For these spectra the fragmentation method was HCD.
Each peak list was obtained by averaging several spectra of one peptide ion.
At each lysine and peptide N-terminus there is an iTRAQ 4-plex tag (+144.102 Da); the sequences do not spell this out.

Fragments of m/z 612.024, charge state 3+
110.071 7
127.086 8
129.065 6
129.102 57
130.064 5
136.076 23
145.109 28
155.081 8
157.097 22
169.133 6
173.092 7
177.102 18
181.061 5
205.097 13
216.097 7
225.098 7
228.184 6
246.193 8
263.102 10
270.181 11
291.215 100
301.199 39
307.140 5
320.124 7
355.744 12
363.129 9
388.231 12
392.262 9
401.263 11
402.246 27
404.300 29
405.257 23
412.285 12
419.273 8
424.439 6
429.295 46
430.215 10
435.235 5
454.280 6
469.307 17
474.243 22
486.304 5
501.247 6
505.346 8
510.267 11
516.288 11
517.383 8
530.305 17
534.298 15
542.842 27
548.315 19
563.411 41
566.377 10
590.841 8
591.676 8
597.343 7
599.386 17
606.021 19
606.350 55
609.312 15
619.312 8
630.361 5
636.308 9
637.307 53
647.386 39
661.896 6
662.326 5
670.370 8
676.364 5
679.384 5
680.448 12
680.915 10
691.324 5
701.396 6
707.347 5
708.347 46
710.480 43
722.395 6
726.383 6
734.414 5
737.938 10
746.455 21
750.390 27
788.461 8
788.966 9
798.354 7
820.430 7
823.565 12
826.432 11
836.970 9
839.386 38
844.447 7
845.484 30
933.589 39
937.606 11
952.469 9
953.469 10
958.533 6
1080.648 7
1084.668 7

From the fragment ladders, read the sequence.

The precursor ion at m/z 612.024 carries charge 3+, so its neutral mass is 1833.050 Da.

From a start of water plus a proton (19.018), the y ions read from the C-terminal end:
y1 291.215: +272.197 = K(+144.10)
y2 563.411: +272.196 = K(+144.10)
y3 710.480: +147.069 = F
y4 823.565: +113.085 = L/I
y5 937.606: +114.041 = N
y6 1084.668: +147.062 = F
From the last y ion up to MH+: 749.39 = residues left unassigned

Here is the b series, read from the N-terminus and starting from a proton (1.007):
b(n) 474.243: +473.236 = residues left unassigned
b(n) 637.307: +163.064 = Y
b(n) 750.390: +113.083 = L/I

Sequence with mass gaps: [gap 473.236]YLFNLFKK. I and L are not distinguished.

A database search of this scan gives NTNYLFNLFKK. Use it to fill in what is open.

[iTRAQ4plex]-NTN accounts for the 473.236 gap (calc. 473.236).
Its calculated mass is 1833.051 Da, and the precursor gives 1833.050.

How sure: 99%
Peaks accounted for:
136.076 → immonium Y
145.109 → cleaved tag
291.215 → y1
355.744 → y3^2
412.285 → y4^2
454.280 → y8^3
469.307 → y5^2
474.243 → b3
542.842 → y6^2
563.411 → y2
599.386 → y7^2
606.021 → p-H2O^3
606.350 → p-NH3^3
609.312 → a4
637.307 → b4
680.915 → y8^2
710.480 → y3
722.395 → a5
737.938 → y9^2
750.390 → b5
788.461 → y10^2
788.966 → y10^2+i
823.565 → y4
937.606 → y5
1084.668 → y6